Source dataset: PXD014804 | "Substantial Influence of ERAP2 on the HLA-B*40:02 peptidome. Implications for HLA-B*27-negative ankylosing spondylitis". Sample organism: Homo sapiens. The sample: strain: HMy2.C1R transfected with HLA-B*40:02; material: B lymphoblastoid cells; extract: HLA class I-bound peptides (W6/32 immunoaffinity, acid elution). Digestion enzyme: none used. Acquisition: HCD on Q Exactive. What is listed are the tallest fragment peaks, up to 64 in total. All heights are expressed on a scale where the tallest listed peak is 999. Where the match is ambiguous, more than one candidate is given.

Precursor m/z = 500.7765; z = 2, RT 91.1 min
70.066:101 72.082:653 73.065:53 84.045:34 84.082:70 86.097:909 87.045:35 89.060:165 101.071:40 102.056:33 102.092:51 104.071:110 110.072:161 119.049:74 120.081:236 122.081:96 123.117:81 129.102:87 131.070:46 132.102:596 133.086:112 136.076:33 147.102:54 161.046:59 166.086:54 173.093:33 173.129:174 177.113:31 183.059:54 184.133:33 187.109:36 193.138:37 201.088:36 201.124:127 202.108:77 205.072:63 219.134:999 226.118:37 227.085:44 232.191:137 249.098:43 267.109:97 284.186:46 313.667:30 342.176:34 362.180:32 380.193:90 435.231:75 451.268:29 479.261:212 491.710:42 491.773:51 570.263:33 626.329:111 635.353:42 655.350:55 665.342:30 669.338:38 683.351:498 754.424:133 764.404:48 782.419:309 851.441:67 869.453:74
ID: HELVFGVSL
ID confidence: 0.99
Other contenders: none in contention
Mods: none
Chemical formula: C47H73N11O13
Share of listed intensity explained: 71%
Bond coverage: 7 of 8
Protein match: Bleomycin hydrolase (BLMH, Q13867)
Protein positions: 346-354
Species: Homo sapiens
Order taken from the database: H1-E2
Fragment matches: 132.102 -> y1, 219.134 -> y2, 267.109 -> b2, 380.193 -> b3, 479.261 -> b4, 626.329 -> b5, 313.667 -> b5 2+, 683.351 -> b6, 342.176 -> b6 2+, 782.419 -> b7, 869.453 -> b8, 435.231 -> b8 2+, 201.124 -> y2-H2O, 249.098 -> b2-H2O, 362.180 -> b3-H2O, 665.342 -> b6-H2O, 764.404 -> b7-H2O, 851.441 -> b8-H2O, 451.268 -> a4, 754.424 -> a7, 491.773 -> precursor-H2O 2+, 187.109 -> internal VS, 72.082 -> V immonium, 84.045 -> E-H2O immonium, 86.097 -> L/I immonium, 102.056 -> E immonium, 110.072 -> H immonium, 120.081 -> F immonium